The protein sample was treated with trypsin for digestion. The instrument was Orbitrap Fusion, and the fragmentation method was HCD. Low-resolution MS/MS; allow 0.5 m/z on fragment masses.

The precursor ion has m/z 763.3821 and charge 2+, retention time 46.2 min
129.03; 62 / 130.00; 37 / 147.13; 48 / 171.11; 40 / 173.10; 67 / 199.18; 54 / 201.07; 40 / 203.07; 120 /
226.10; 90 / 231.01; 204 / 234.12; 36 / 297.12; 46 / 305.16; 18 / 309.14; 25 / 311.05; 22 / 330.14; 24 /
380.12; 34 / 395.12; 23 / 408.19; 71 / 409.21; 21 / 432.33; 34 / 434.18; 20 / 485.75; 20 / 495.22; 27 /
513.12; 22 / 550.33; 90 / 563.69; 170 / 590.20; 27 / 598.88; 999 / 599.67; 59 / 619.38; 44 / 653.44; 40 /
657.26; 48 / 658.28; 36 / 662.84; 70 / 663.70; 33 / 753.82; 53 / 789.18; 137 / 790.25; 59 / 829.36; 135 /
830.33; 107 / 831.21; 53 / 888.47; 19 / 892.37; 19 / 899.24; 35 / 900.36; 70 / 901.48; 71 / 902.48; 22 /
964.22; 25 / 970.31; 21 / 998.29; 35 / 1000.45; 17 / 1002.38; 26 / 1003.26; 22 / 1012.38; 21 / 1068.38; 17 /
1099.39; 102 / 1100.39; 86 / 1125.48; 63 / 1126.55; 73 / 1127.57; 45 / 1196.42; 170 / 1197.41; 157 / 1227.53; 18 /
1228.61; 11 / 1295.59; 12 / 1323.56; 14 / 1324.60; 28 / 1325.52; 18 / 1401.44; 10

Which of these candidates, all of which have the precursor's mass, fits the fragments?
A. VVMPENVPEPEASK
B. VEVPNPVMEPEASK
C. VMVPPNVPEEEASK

Answer: C
Ion matches (b and y): 12 for A, 5 for B and 16 for C.

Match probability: 99%
Peak labels:
ion	m/z
y1-H2O	129.03
y1	147.13
a2	203.07
b2	231.01
y2	234.12
y3	305.16
b3	330.14
y7++	395.12
y4	434.18
y10++	550.33
y11++	598.88
y7	789.18
y7 M+1	790.25
y9	1002.38
y10	1099.39
y10 M+1	1100.39
y11	1196.42
y11 M+1	1197.41